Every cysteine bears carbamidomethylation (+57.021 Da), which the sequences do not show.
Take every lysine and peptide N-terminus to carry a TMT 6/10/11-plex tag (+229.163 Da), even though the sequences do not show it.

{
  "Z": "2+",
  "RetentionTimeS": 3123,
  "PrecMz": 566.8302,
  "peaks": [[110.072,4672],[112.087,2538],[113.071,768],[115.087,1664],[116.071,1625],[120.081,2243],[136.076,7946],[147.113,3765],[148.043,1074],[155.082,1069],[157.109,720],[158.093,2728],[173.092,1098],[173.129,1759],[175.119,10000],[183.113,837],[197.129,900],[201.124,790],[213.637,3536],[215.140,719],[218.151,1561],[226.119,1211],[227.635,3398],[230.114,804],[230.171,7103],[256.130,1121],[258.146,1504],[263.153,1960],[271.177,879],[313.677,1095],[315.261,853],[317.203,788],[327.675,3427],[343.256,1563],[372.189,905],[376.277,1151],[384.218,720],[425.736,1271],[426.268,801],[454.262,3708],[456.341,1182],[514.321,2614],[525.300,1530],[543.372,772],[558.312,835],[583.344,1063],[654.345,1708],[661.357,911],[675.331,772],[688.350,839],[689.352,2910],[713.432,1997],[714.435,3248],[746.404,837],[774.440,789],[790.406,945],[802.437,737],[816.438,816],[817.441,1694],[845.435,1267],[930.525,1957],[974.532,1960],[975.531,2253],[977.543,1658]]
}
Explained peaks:
| m/z | ion |
|---|---|
| 175.12 | y1+ |
| 230.17 | intact tag |
| 158.09 | y1-NH3+ |
| 112.09 | imm. R-NH3 |
| 343.26 | b1+ |
| 456.34 | b2+ |
| 790.41 | y7+ |
| 315.26 | a1+ |
| 543.37 | b3+ |
| 157.11 | y1-H2O+ |
Likeliest peptide: LLSQGTER
Confidence: good
Chemical formula: C45[13C]4H86N13[15N]O16 | Bond coverage: 4 of 7 | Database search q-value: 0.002 | Source protein: Golgi-specific brefeldin A-resistance guanine nucleotide exchange factor 1 (garz, A1Z8W8) | Taxon: Drosophila melanogaster | Observed mass: 1131.646 Da

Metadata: Sample origin: Drosophila melanogaster. Digested with trypsin. Fragmentation mode: HCD.